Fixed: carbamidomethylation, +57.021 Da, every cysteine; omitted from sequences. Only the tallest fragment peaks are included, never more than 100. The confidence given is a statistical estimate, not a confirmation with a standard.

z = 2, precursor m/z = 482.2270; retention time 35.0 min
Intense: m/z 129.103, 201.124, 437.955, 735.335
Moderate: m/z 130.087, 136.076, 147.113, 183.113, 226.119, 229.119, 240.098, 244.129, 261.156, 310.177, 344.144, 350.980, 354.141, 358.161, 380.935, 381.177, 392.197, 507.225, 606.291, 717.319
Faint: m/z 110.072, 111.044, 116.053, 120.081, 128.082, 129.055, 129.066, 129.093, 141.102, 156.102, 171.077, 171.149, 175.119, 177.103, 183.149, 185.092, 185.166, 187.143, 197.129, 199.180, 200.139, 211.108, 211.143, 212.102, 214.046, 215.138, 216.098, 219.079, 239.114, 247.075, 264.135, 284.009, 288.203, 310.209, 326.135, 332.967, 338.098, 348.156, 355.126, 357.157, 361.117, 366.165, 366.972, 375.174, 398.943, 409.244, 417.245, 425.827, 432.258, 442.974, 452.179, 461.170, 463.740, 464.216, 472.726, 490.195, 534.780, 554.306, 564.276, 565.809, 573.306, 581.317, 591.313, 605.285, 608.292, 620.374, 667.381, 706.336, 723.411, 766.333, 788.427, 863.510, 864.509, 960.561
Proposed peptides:
* DLEVDMNK (99%)
PTMs: none | Elemental formula: C39H66N10O16S | Precursor mass error: +1.6 ppm | Species: Homo sapiens | Neutral mass: 962.439 Da | Order not shown by the fragments: D1-L2
Peak annotations:
ion	m/z
a2	201.124
y6	735.335
y1-H2O	129.103
y5	606.291
b2	229.119
y4	507.225
y2	261.156
y3	392.197
y1	147.113
y6-H2O	717.319
y1-NH3	130.087
b3	358.161
y2-NH3	244.129
int EVD	344.144
int EVD-H2O	326.135
b2-H2O	211.108
int DM	247.075
int DMN	361.117
y4-NH3	490.195
int DM-CO	219.079
y3-NH3	375.174

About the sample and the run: Material from Homo sapiens was analysed. Protein digestion was performed with trypsin. The technique used to fragment the peptides was HCD.